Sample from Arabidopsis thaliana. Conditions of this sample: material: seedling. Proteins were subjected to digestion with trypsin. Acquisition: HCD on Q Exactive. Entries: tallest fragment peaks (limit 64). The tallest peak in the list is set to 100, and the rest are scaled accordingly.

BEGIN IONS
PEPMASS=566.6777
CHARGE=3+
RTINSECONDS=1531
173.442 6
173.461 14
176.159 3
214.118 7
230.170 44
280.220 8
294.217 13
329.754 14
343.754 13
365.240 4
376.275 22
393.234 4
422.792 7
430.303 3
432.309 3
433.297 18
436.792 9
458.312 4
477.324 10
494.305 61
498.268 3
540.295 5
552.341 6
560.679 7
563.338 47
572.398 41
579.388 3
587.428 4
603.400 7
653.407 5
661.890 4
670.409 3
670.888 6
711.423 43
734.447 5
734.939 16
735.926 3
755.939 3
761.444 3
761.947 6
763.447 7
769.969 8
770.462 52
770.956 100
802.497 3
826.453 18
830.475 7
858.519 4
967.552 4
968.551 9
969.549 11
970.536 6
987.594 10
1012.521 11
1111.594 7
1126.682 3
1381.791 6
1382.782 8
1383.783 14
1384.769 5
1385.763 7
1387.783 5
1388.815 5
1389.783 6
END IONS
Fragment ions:
  230.17 intact tag
  294.22 b(1)(2+)
  343.75 b(2)(2+)
  376.28 y(1)
  436.79 b(3)(2+)
  477.32 y(2)
  494.31 b(4)(2+)
  560.68 p-H2O(3+)
  587.43 b(1)
  661.89 b(7)(2+)
  711.42 y(4)
  826.45 y(5)
  987.59 b(4)
  1012.52 y(6)
  1111.59 y(7)
Leading candidate: (+229.16)-K(+229.16)VWDFSTK(+229.16)
Assignment confidence: 99%
Modified residues: a TMT 6/10/11-plex tag on the N-terminus, a TMT 6/10/11-plex tag on K1 and a TMT 6/10/11-plex tag on K8
Molecular formula: C72[13C]12H131N14[15N]3O19
Calculated mass: 1697.0121 Da
Error: -0.5 ppm
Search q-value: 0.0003
Neutral mass: 1697.011 Da
Residues whose order the peaks leave open: F5-S6